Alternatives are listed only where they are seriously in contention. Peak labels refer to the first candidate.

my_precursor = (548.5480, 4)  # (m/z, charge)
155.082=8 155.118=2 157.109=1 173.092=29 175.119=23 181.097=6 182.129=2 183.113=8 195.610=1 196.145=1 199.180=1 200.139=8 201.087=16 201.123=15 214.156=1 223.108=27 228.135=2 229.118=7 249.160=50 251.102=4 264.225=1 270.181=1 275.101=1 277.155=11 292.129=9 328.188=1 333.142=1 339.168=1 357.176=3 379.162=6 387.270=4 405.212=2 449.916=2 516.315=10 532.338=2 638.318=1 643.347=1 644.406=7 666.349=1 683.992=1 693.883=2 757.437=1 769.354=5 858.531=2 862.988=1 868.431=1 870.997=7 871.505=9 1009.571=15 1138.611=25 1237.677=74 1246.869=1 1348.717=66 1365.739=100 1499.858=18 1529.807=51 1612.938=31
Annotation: 175.119 -> y1 +R | 387.270 -> y3 +IV | 516.315 -> y4 +E | 644.406 -> y5 +K | 858.531 -> y7 +TL | 693.883 -> y11++ | 1499.858 -> y12 +L | 1612.938 -> y13 +I | 870.997 -> y14++ +Q | 201.087 -> b2 +AE | 157.109 -> y1-H2O | 173.092 -> a2 | 379.162 -> int SYQ | 405.212 -> int YQI | 871.505 -> y14++ isotope
ID: AESYQILQREDTLKEIVR (near certain, 99%)
PTMs: none
Chemical formula: C95H159N27O32
Theoretical neutral mass: 2190.1644 Da
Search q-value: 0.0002
Measured neutral mass: 2190.163 Da
Order taken from the database: A1-E2, S3-Y4, Q8-D11, T12-L13, I16-V17

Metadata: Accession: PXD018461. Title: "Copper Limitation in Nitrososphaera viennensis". The biological material was derived from Nitrososphaera viennensis EN76. Conditions of this sample: strain: EN76; material: cells; treatment: copper limitation (TETA chelator); time: 13 days; extract: TRIzol protein extract. The digesting enzyme was trypsin. These spectra were measured on Q Exactive Plus. The peak lists were processed by MaxQuant, which moves fragments of known charge to their 1+ m/z.